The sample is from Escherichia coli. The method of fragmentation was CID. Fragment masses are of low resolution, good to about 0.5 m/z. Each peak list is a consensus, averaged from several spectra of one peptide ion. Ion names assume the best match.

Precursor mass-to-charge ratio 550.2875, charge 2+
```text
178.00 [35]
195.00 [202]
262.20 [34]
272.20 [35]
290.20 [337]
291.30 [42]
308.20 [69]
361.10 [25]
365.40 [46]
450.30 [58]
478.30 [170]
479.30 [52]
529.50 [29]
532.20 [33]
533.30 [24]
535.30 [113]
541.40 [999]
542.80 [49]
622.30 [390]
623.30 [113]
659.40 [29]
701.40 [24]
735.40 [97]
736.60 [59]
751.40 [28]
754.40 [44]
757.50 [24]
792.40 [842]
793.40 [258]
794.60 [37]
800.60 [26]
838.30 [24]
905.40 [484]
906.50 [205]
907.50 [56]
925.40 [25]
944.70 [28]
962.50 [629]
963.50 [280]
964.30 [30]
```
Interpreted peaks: 262.20 y2 +SR; 535.30 y4 +C[+57.0215]L; 622.30 y5 +S; 735.40 y6 +I; 792.40 y7 +G; 905.40 y8 +L; 962.50 y9 +G; 195.00 b2 +HG; 308.20 b3 +L; 478.30 b5 +GI; 838.30 b8 +SC[+57.0215]L; 925.40 b9 +S; 290.20 b3-H2O; 450.30 a5; 541.40 prec-H2O++; 479.30 b5 13C; 623.30 y5 13C; 736.60 y6 13C; 793.40 y7 13C; 906.50 y8 13C; 963.50 y9 13C
Best candidate: HGLGISC[+57.0215]LSR 99%
Molecular formula: C45H78N16O14S | Bonds covered: 8 of 9 | Protein's organism: Escherichia coli